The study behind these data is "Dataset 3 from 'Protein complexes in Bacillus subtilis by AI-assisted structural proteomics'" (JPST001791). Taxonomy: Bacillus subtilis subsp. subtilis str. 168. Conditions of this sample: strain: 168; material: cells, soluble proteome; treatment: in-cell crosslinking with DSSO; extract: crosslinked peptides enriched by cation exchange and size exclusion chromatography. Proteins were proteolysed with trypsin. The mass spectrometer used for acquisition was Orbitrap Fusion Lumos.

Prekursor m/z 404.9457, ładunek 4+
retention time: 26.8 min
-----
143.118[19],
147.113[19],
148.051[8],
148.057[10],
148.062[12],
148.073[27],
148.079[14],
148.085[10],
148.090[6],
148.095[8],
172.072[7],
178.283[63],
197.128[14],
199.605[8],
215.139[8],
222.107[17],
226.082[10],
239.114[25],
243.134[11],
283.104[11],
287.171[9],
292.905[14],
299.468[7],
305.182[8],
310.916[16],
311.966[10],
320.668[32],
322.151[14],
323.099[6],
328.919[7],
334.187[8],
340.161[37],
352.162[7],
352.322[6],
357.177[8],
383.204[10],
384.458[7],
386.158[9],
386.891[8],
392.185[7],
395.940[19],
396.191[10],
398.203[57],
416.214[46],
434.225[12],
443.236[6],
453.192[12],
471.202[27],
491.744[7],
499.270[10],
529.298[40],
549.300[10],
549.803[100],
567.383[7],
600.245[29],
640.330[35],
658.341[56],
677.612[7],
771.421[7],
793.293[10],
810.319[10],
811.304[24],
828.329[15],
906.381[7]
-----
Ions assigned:
* 147.113 = y1+
* 305.182 = y3+
* 434.225 = y4+
* 239.114 = b2+
* 340.161 = b3+
* 471.202 = b4+
* 600.245 = b5+
* 386.158 = b7++
* 828.329 = b8+
* 287.171 = y3-H2O+
* 416.214 = y4-H2O+
* 529.298 = y5-H2O+
* 658.341 = y6-H2O+
* 771.421 = y7-H2O+
* 443.236 = y9-H2O++
* 322.151 = b3-H2O+
* 453.192 = b4-H2O+
* 810.319 = b8-H2O+
* 811.304 = b8-NH3+
* 357.177 = int. GGIE
Proposed sequence: THTMENGGIELETGK (secure)
Modifications: none
Molecular formula: C66H109N19O26S
Calculated mass: 1615.7512 Da
Precursor error: +1.5 ppm
Bond coverage: 9 of 14
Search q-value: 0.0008
From protein: Pyruvate kinase (pyk, P80885)
Residues: 74-88
Organism: Bacillus subtilis